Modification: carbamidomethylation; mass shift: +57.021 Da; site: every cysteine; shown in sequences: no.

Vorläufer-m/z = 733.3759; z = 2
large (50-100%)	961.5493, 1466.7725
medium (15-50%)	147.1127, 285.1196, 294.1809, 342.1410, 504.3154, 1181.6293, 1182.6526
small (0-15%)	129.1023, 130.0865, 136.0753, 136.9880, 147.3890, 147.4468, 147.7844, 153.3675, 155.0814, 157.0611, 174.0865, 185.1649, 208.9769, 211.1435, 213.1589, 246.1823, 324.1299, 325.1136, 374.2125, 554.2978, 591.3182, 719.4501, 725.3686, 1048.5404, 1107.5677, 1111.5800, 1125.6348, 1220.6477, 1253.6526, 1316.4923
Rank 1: (fo)-QQGYGGQSKPIFK
Confidence: 90%
Modifications: formylation on the N-terminus
Molecular formula: C66H100N18O20
Calculated mass: 1464.7361 Da
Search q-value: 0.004
Species: Spodoptera frugiperda
Order not fixed by the main ion series: G5-Q7, S8-K9, P10-I11
Peak labels: y1 at 147.11 | y2 at 294.18 | y4 at 504.32 | y6 at 719.45 | y9 at 961.55 | y11 at 1181.63 | y11 2+ at 591.32 | b1 at 157.06 | b2 at 285.12 | b3 at 342.14 | y1-H2O at 129.10 | y1-NH3 at 130.09 | y10-NH3 2+ at 554.30 | b3-H2O at 324.13 | b3-NH3 at 325.11 | internal-PI at 211.14 | immonium Y at 136.08

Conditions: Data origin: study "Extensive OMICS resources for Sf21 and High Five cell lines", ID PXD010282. Organisms in this study: Spodoptera frugiperda and Trichoplusia ni. The sample: strain: High Five; material: cells; extract: tryptic peptides, high pH reversed-phase prefractionated; method: MaxQuant Andromeda peak list, HCD FTMS. Enzyme used for proteolysis: trypsin. Where isotope peaks gave a fragment's charge, it was converted to its singly charged m/z.